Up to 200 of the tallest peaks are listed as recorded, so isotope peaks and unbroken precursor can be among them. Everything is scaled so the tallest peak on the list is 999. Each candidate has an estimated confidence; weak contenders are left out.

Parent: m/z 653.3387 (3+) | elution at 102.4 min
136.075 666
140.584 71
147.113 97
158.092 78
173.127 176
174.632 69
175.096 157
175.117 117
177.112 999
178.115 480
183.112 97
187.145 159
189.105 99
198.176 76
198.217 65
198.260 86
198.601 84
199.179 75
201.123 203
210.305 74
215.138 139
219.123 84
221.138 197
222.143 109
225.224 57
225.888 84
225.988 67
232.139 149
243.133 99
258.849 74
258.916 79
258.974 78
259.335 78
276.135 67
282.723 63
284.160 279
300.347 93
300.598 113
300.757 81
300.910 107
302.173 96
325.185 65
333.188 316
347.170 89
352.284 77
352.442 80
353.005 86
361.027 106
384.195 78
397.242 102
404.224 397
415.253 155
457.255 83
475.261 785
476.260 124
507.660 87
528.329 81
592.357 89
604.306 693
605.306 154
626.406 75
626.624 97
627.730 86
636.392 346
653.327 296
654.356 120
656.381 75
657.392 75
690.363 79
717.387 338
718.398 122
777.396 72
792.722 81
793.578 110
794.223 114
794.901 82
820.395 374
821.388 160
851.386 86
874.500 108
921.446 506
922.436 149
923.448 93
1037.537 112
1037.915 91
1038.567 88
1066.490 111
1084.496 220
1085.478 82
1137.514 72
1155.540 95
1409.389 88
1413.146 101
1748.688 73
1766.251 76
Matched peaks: 175.117 = y1 | 232.139 = y2 | 333.188 = y3 | 404.224 = y4 | 475.261 = y5 | 604.306 = y6 | 717.387 = y7 | 820.395 = y8 | 921.446 = y9 | 1084.496 = y10 | 1155.540 = y11 | 201.123 = b2 | 302.173 = b3 | 415.253 = b4 | 528.329 = b5 | 874.500 = b9 | 158.092 = y1-NH3 | 457.255 = y5-H2O | 1066.490 = y10-H2O | 1137.514 = y11-H2O | 183.112 = b2-H2O | 284.160 = b3-H2O | 397.242 = b4-H2O | 173.127 = a2 | 187.145 = int. TI-CO | 215.138 = int. TI | 243.133 = int. LE | 276.135 = int. FGA | 347.170 = int. FGAA | 136.075 = imm. Y | 476.260 = y5 13C | 605.306 = y6 13C
Peptide: ISTILFGAAYTCLEAATGR
Assignment confidence: 99%
Runners-up: none in contention
Modified residues: none
Molecular formula: C87H140N22O27S
Monoisotopic mass: 1956.9979 Da
Precursor error: -1.9 ppm
Explained intensity: 49%
Bonds covered: 15 of 18
From protein: Aminopeptidase B (RNPEP, Q9H4A4)
Protein positions: 358-376
Organism: Homo sapiens
Stretches of unproven order: I1-S2, F6-A8

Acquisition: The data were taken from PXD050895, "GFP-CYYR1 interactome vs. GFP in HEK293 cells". Source organism: Homo sapiens. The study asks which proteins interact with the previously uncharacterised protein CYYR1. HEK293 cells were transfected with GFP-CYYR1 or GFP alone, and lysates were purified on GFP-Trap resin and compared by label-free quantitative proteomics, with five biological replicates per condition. The sample: strain: HEK293; material: cell lysate; extract: GFP-Trap affinity pull-down. Digestion was done with trypsin. Instrument: Q Exactive HF-X, HCD.